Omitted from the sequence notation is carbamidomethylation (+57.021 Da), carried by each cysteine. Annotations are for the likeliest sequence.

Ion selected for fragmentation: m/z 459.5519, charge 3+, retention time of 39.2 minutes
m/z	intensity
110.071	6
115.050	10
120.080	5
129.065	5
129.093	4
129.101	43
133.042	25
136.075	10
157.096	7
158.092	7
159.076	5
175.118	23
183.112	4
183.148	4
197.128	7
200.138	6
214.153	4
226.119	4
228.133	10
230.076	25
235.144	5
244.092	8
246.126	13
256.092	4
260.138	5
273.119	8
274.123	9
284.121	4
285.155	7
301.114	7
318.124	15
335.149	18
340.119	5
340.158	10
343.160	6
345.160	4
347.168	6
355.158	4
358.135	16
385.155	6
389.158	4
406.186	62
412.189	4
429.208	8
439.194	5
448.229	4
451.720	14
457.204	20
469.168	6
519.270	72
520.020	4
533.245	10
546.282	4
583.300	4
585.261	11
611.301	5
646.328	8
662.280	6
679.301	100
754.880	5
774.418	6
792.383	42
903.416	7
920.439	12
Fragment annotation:
175.118 y_1 +R
335.149 y_2 +C
406.186 y_3 +A
519.270 y_4 +L
260.138 y_4++
679.301 y_5 +C
792.383 y_6 +I
920.439 y_7 +Q
115.050 b_2 +GG
230.076 b_3 +D
301.114 b_4 +A
358.135 b_5 +G
457.204 b_6 +V
585.261 b_7 +Q
158.092 y_1-NH3
318.124 y_2-NH3
389.158 y_3-NH3
903.416 y_7-NH3
439.194 b_6-H2O
273.119 a_4
429.208 a_6
129.065 internal AG
129.101 internal GV-CO
157.096 internal GV
200.138 internal VQ-CO
228.133 internal VQ
244.092 internal GDA
246.126 internal IC-CO
274.123 internal IC
285.155 internal GVQ
343.160 internal DAGV
345.160 internal CLA
133.042 C(cam) immonium
Putative IDs:
1. GGDAGVQICLACR (almost certain)
Mods: only the fixed ones
Chemical formula: C54H93N19O19S2
Calculated mass: 1375.6337 Da
Error: +0.2 ppm
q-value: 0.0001
Source protein: Dickkopf-related protein 1 (DKK1, O94907)
Species: Homo sapiens
Neutral mass: 1375.634 Da

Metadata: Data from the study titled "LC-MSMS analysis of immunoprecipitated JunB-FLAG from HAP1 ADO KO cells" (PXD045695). Derived from Homo sapiens. Sample details: strain: HAP1; material: cells; genotype: ADO knockout, transfected with JUNB-FLAG plasmid; health: chronic myelogenous leukemia derived cell line; treatment: non-targeting control siRNA; dose: 25 nM siRNA; medium: IMDM; extract: JUNB-FLAG immunoprecipitation (Flag-Trap), Arg-C digest. Spectra from Orbitrap Eclipse, fragmentation method HCD.